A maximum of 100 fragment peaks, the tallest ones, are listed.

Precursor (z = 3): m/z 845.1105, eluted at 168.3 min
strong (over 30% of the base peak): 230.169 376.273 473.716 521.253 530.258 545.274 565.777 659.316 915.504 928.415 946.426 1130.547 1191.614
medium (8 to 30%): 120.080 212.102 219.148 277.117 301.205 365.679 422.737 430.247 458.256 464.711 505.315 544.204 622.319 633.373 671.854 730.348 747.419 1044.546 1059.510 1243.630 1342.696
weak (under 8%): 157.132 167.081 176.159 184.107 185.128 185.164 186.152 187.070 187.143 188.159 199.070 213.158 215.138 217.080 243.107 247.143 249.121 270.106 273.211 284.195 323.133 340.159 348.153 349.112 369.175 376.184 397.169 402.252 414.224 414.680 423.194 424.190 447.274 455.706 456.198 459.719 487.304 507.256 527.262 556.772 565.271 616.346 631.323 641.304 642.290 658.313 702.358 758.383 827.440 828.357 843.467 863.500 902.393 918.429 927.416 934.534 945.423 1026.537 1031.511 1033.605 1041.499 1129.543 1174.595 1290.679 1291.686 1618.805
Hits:
1. (+229.16)-AEDNADTLALVFEAPNQEK(+229.16) (confidence 99%)
Modified residues: a TMT 6/10/11-plex tag on the N-terminus and a TMT 6/10/11-plex tag on K19 | Monoisotopic mass: 2532.3113 Da | Measured neutral mass: 2532.310 Da | Stretches of unproven order: D6-T7
Interpreted peaks: y1 at 376.273; y2 at 505.315; y3 at 633.373; y4 at 747.419; y5++ at 422.737; y6 at 915.504; y6++ at 458.256; y7 at 1044.546; y8 at 1191.614; y9 at 1290.679; b1 at 301.205; b2 at 430.247; b3 at 545.274; b4 at 659.316; b5 at 730.348; b7 at 946.426; b8 at 1059.510; b9 at 1130.547; b10 at 1243.630; b11 at 1342.696; b13 at 1618.805; y2-H2O at 487.304; y3-NH3 at 616.346; y5-NH3 at 827.440; y5-NH3++ at 414.224; y7-H2O at 1026.537; y8-NH3 at 1174.595; b3-H2O at 527.262; b4-H2O at 641.304; b4-NH3 at 642.290; b6-NH3 at 828.357; b7-H2O at 928.415; b8-H2O at 1041.499; a1 at 273.211; a2 at 402.252; a4 at 631.323; a5 at 702.358; a7 at 918.429; a8 at 1031.511; internal LA-CO at 157.132; internal PN-CO at 184.107; internal LA at 185.128; internal LV-CO at 185.164; internal AD at 187.070; internal TL-CO at 187.143; internal DT-H2O at 199.070; internal PN at 212.102; internal LV at 213.158; internal TL at 215.138; internal DT at 217.080; internal VF-CO at 219.148; internal NQ at 243.107; internal VF at 247.143; internal FE-CO at 249.121; internal FE at 277.117; internal ALV at 284.195; internal PNQ at 340.159; internal FEA at 348.153; internal VFE at 376.184; immonium F at 120.080; cleaved tag at 230.169; y9 13C at 1291.686

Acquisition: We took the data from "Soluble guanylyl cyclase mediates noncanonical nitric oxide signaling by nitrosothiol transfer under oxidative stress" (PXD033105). Species listed for the study: Mus musculus and Rattus norvegicus. The digestion used trypsin. Instrument: Q Exactive HF.